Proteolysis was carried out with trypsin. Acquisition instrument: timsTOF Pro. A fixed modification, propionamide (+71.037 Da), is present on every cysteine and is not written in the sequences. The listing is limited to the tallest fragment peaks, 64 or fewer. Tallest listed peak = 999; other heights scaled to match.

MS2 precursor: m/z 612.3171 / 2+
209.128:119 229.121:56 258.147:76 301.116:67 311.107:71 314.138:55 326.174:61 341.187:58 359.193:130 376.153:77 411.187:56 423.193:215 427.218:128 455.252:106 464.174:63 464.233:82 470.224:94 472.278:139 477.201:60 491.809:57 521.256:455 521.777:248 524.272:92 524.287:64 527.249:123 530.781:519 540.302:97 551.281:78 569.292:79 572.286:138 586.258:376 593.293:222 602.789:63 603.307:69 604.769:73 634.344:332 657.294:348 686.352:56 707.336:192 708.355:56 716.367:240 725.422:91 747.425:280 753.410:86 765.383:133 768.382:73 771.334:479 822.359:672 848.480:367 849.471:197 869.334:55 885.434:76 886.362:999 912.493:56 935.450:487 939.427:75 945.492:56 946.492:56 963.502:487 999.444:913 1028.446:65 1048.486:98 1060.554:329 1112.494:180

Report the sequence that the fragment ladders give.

The precursor's neutral mass is 1222.620 Da, given m/z 612.3171 and charge 2+.

Take water plus a proton (19.018) as the start and read the y series from the C-terminus:
y(n) 464.233: +445.215 = a gap that this step does not resolve
y(n) 521.256: +57.023 = G
y(n) 634.344: +113.088 = L/I
y(n) 747.425: +113.081 = L/I
y(n) 848.480: +101.055 = T
y(n) 963.502: +115.022 = D
y(n) 1060.554: +97.052 = P
Spacing between the final y ion and MH+: 163.07 = Y

The b series goes from the N-terminus, and its starting value is a proton (1.007):
b(n) 376.153: +375.146 = a gap that this step does not resolve
b(n) 477.201: +101.048 = T

Sequence with mass gaps: YPDTLLG<445.215>. I and L are not distinguished.

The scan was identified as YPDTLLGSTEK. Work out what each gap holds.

STEK weighs 445.217, for the gap of 445.215.
The peptide's calculated mass is 1222.608 Da.

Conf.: 0.99
What each peak is: y2-H2O at 258.147, internal PDT at 314.138, y3-H2O at 359.193, b3 at 376.153, internal PDTL at 427.218, y4 at 464.233, b4 at 477.201, y5 at 521.256, y10-H2O++ at 521.777, y10++ at 530.781, internal PDTLL at 540.302, parent-H2O++ at 603.307, y6 at 634.344, y7 at 747.425, y8 at 848.480, y9-H2O at 945.492, y9-NH3 at 946.492, y9 at 963.502, y10 at 1060.554